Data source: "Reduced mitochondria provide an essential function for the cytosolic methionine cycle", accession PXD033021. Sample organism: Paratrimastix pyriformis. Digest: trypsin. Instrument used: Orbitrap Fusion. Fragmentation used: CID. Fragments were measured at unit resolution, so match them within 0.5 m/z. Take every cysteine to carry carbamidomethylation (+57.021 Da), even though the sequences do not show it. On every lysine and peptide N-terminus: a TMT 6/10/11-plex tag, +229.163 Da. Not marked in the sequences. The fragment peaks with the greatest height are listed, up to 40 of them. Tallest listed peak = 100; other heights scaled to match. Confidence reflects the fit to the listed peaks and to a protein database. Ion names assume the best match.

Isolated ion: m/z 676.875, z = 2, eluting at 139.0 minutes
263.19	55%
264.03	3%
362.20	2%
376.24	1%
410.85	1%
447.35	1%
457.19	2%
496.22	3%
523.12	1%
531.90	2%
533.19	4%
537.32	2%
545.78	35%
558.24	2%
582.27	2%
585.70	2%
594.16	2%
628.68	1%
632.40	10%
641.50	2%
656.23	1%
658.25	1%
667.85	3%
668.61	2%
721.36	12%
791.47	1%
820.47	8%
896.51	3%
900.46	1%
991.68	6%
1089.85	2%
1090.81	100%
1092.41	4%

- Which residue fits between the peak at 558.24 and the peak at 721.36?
  The peaks are 163.12 apart, matching tyrosine (Y) with residue mass 163.06.

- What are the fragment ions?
  263.19 = y2, 533.19 = y5, 558.24 = b3, 632.40 = y6, 667.85 = p-H2O++, 721.36 = b4, 820.47 = b5, 1090.81 = b8

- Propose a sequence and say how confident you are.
  NTLYVGNVPF
Conf.: almost certain
Close rivals: nothing close